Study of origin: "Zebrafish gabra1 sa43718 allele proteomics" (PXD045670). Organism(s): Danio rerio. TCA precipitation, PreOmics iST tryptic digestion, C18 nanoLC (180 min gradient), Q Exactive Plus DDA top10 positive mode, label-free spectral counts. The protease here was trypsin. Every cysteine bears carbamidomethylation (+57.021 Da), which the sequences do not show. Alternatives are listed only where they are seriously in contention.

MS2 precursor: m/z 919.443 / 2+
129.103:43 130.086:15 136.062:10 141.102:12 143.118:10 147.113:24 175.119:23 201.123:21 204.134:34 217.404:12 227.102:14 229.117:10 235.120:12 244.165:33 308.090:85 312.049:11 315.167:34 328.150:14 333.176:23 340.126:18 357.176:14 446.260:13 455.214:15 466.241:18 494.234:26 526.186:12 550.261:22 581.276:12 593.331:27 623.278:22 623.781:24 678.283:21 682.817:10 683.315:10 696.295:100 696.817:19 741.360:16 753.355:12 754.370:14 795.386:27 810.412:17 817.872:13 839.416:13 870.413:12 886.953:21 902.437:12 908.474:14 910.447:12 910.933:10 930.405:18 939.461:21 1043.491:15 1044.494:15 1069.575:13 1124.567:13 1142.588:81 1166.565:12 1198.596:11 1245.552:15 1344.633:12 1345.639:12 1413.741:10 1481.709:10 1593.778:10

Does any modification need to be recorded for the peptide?
No, none.

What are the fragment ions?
{"y1-18": 129.103, "y1-17": 130.086, "a2": 143.118, "y1": 147.113, "LS internal": 201.123, "y2": 204.134, "PH internal": 235.120, "y3-18": 315.167, "y3": 333.176, "HSD internal": 340.126, "b4": 357.176, "y4": 446.260, "a5": 466.241, "b5": 494.234, "PHLSD internal": 550.261, "b6": 581.276, "y5": 593.331, "b12^2": 623.278, "b12^2 M+1": 623.781, "b7-18": 678.283, "b7": 696.295, "b13^2": 696.817, "y13^2": 741.360, "b14^2": 753.355, "y7": 795.386, "b15^2": 817.872, "y8": 908.474, "p-18^2": 910.447, "p-17^2": 910.933, "b9": 930.405, "b10": 1043.491, "b10 M+1": 1044.494, "y10-18": 1124.567, "y10": 1142.588, "b12": 1245.552, "y12": 1344.633, "y12 M+1": 1345.639, "y13": 1481.709}

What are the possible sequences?
#1 VAGEHSDPHLSDFLEGK, 99%

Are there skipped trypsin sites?
No site was missed.

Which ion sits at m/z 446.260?
What appears at m/z 446.260 is y4, namely the last 4 residues (LEGK), charge 1+.